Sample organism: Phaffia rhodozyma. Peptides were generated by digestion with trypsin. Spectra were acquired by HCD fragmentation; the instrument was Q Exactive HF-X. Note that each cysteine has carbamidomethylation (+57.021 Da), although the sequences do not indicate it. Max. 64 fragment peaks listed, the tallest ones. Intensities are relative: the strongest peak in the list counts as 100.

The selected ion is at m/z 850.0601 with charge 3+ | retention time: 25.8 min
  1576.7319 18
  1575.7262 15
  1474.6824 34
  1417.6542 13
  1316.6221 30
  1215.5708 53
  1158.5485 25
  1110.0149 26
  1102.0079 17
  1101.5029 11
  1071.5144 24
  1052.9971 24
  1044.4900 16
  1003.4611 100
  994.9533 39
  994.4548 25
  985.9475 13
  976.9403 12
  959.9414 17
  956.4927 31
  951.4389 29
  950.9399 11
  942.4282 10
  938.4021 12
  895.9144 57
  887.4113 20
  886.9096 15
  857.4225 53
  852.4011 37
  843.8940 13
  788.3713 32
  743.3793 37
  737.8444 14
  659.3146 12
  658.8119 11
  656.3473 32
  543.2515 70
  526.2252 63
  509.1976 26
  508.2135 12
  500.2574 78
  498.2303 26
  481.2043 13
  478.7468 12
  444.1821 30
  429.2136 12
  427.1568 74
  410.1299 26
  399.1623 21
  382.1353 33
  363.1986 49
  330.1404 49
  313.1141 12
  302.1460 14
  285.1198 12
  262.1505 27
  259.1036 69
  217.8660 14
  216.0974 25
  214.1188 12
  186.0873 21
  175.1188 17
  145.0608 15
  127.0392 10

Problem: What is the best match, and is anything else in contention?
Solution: SGNANVSQSGATGTTGSDVNSGVHTSR
Certainty: 99%
Not ruled out: nothing close

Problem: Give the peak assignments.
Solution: b2 (145.0608), y1 (175.1188), internal-NA (186.0873), internal-NV (214.1188), internal-SQ (216.0974), b3 (259.1036), y2 (262.1505), a4 (302.1460), b4-17 (313.1141), b4 (330.1404), y3 (363.1986), b5-17 (427.1568), y8(2+) (429.2136), b5 (444.1821), y9(2+) (478.7468), y4 (500.2574), b6-17 (526.2252), b6 (543.2515), y6 (656.3473), y13(2+) (658.8119), y13(2+) isotope (659.3146), y15(2+) (737.8444), y7 (743.3793), y16(2+) (788.3713), y18-17(2+) (843.8940), y18(2+) (852.4011), y8 (857.4225), y19-18(2+) (886.9096), y19-18(2+) isotope (887.4113), y19(2+) (895.9144), y20-18(2+) (950.9399), y20-17(2+) (951.4389), y9 (956.4927), y20(2+) (959.9414), y21-18(2+) (994.4548), y21-17(2+) (994.9533), y21(2+) (1003.4611), y22-17(2+) (1044.4900), y22(2+) (1052.9971), y10 (1071.5144), y23-17(2+) (1101.5029), y23-17(2+) isotope (1102.0079), y23(2+) (1110.0149), y11 (1158.5485), y12 (1215.5708), y13 (1316.6221), y14 (1417.6542), y15 (1474.6824), y16 (1575.7262), y16 isotope (1576.7319)

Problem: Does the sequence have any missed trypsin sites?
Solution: None.

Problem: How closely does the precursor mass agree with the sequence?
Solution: The calculated m/z equals 850.0588; accordingly, the error equals +1.5 ppm.

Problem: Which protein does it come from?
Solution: Uncharacterized protein (A0A0F7SUM1), residues 20 to 46.

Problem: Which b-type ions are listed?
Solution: b2, b3, b4, b5 and b6.